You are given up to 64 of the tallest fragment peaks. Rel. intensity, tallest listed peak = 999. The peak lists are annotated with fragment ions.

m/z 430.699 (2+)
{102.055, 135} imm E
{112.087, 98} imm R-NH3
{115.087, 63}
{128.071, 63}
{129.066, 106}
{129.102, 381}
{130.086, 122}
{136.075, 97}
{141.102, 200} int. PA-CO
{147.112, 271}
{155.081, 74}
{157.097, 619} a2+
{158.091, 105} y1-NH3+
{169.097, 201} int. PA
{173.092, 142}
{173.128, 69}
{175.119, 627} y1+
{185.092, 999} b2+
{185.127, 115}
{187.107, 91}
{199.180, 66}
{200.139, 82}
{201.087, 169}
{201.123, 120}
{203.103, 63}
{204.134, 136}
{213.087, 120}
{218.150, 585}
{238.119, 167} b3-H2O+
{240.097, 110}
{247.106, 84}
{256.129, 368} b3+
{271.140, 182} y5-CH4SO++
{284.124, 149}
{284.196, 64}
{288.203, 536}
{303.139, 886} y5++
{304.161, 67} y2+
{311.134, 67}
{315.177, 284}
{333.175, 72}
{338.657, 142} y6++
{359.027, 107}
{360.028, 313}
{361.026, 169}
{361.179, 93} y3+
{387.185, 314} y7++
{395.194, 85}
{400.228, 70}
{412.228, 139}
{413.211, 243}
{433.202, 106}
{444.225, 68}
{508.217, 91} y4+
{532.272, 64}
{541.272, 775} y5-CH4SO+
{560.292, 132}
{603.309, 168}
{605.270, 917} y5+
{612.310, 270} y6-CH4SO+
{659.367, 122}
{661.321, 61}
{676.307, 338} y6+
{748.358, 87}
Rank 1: SPAPM[+15.9949]GER (firm, 99%)
Matched intensity: 55%
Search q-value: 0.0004
Neutral mass: 859.383 Da

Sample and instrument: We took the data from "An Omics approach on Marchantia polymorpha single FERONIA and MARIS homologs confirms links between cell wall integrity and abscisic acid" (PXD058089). The specimen is from Marchantia polymorpha. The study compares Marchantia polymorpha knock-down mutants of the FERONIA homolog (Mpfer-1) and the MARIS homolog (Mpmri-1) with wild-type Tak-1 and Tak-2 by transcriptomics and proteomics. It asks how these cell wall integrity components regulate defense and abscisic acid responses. Experimental condition: run type: fraction series; material: thallus with rhizoids; pooled conditions: Tak-1, Tak-2, Mpfer-1, Mpmri-1; extract: strong cation exchange fractionation; fraction: SCX fraction 5. Proteolysis was carried out with trypsin. MS2 spectra: HCD, acquired on Q Exactive Plus.